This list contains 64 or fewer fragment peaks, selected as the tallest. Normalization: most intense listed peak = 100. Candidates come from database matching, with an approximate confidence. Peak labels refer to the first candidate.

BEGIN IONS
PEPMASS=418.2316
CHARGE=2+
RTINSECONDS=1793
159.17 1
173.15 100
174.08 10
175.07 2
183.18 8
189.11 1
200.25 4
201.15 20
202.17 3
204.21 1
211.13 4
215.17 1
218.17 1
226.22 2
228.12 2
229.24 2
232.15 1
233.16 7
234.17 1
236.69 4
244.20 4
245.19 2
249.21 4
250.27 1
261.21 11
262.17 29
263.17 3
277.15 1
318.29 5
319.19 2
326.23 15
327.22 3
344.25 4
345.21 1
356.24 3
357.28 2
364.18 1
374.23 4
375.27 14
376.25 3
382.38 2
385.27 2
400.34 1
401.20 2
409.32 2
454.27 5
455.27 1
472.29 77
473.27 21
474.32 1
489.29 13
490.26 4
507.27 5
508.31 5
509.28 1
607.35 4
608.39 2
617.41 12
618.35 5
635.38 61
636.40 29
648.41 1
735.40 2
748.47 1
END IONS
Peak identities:
173.15 a(2)
472.29 y(4)
635.38 y(5)
636.40 y(5) M+1
262.17 y(2)
473.27 y(4) M+1
201.15 b(2)
375.27 y(3)
617.41 y(5)-H2O
183.18 b(2)-H2O
454.27 y(4)-H2O
318.29 y(5) 2+
236.69 y(4) 2+
244.20 y(2)-H2O
376.25 y(3) M+1
Shortlist: {"SLYPLDK": "confident, 99%"}
Mods: none | Theoretical neutral mass: 834.4487 Da | Bonds covered: 4 of 6 | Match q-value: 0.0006 | Precursor neutral mass: 834.449 Da | Stretches of unproven order: S1-L2, D6-K7

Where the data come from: The protease here was trypsin. Acquired on Orbitrap Fusion Lumos with HCD. The fragment scans are low resolution (about ±0.5 m/z).